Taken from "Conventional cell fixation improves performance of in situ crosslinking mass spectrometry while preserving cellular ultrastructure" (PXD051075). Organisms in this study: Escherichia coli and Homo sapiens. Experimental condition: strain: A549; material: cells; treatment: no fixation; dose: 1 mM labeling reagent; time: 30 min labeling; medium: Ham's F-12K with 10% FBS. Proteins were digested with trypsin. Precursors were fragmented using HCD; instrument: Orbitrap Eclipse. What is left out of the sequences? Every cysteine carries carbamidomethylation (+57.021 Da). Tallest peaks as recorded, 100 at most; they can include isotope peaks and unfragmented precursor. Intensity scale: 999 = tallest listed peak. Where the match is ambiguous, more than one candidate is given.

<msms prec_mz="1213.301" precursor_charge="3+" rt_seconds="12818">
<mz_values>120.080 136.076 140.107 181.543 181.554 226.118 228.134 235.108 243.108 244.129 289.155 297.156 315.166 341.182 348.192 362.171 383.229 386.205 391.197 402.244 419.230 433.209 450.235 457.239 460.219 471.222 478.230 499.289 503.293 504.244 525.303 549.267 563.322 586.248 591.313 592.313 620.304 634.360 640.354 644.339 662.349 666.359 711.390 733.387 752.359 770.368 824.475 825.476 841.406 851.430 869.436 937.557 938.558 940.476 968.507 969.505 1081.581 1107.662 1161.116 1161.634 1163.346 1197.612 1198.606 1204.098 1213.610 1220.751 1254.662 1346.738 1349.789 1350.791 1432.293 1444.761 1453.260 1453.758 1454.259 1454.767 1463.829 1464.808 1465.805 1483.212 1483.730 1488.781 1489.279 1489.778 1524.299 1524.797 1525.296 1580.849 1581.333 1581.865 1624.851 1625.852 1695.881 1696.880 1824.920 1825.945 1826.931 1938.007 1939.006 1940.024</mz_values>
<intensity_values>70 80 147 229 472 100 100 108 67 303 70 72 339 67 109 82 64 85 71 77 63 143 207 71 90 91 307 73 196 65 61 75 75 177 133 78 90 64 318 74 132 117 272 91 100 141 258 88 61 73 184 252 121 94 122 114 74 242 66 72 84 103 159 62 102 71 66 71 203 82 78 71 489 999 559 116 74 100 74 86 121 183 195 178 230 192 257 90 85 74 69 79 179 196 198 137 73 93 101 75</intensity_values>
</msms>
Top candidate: SGVAYIAAPSGSAADK(+56.03)VVIEACDELGIILAHTNLR (prob. 85%)
Modifications: propionylation on K16 | Chemical formula: C159H261N43O52S | Matched intensity: 67% | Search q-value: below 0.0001 | Observed mass: 3636.881 Da
Fragment ions: immonium Y at 136.076, b3-H2O at 226.118, int. NL at 228.134, int. AY at 235.108, b3 at 244.129, b4-H2O at 297.156, b4 at 315.166, int. AYI at 348.192, int. GVAY at 391.197, y3 at 402.244, int. AYIA at 419.230, a5 at 450.235, b5-H2O at 460.219, int. PSGSAA at 471.222, b5 at 478.230, y4 at 503.293, a6 at 563.322, b6 at 591.313, b6 isotope at 592.313, a7 at 634.360, y5 at 640.354, b7-H2O at 644.339, b7 at 662.349, y6 at 711.390, b8 at 733.387, y7 at 824.475, y7 isotope at 825.476, y8 at 937.557, y8 isotope at 938.558, y10 at 1107.662, y11 at 1220.751, y12 at 1349.789, y12 isotope at 1350.791, y27++ at 1453.260, y27++ isotope at 1453.758, y27++ 2nd isotope at 1454.259, y27++ 3rd isotope at 1454.767, y13 at 1464.808, y13 isotope at 1465.805, y28++ at 1488.781, y28++ isotope at 1489.279, y28++ 2nd isotope at 1489.778, y29++ at 1524.299, y29++ isotope at 1524.797, y29++ 2nd isotope at 1525.296, y30++ at 1580.849, y14 at 1624.851, y14 isotope at 1625.852, y15 at 1695.881, y15 isotope at 1696.880, y16 at 1824.920, y17 at 1938.007, y17 isotope at 1939.006, y17 2nd isotope at 1940.024